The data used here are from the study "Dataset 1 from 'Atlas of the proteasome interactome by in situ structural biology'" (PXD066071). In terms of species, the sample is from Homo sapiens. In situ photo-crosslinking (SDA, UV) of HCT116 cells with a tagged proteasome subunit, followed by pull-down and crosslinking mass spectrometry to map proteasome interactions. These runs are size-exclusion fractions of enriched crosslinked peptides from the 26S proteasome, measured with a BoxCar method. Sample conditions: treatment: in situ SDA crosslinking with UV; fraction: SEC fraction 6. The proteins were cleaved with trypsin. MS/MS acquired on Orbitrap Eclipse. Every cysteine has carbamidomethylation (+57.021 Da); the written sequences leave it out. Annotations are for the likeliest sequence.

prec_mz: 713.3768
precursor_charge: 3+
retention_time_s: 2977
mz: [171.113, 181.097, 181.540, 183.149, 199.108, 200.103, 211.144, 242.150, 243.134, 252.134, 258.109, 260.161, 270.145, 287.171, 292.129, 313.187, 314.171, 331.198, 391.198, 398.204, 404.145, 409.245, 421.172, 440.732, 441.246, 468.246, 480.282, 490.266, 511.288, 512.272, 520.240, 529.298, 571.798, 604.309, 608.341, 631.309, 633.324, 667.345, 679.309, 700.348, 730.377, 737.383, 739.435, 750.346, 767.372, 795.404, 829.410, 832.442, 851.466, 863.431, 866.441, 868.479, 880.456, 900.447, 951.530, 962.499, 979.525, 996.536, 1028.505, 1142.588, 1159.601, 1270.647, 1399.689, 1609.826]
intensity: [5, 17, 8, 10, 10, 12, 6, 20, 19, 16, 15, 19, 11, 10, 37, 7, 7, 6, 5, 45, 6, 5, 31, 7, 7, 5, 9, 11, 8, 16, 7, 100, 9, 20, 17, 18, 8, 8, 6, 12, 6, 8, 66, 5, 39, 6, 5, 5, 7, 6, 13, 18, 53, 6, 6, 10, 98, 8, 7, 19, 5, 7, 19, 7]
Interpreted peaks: 171.113 is internal PT-CO, 181.097 is internal PT-H2O, 183.149 is internal PI-CO, 199.108 is internal PT, 200.103 is internal AQ, 211.144 is internal PI, 242.150 is y2-H2O, 243.134 is y2-NH3, 252.134 is internal PTA-H2O, 258.109 is internal QE, 260.161 is y2, 270.145 is internal PTA, 292.129 is internal QY, 313.187 is b3, 314.171 is y3-NH3, 331.198 is y3, 391.198 is internal VYQ, 398.204 is internal PTAQ, 409.245 is internal PIPT, 421.172 is internal YQE, 441.246 is b4, 468.246 is internal QEPI, 480.282 is internal PIPTA, 511.288 is y5-H2O, 512.272 is y5-NH3, 520.240 is internal VYQE, 529.298 is y5, 604.309 is b5, 608.341 is internal PIPTAQ, 739.435 is y7, 750.346 is b6-NH3, 767.372 is b6, 863.431 is b7-NH3, 868.479 is y8, 880.456 is b7, 951.530 is a8, 962.499 is b8-NH3, 979.525 is b8, 996.536 is y9, 1142.588 is b9, 1159.601 is y10, 1270.647 is b10, 1399.689 is b11, 1609.826 is b13
Hits: {"LAQQYYLVYQEPIPTAQL": "99%"}
Calculated mass: 2137.1096 Da; From protein: Proteasome subunit alpha type-2 (PSMA2, P25787); Measured neutral mass: 2137.109 Da; Peptide ends: one end was not made by the enzyme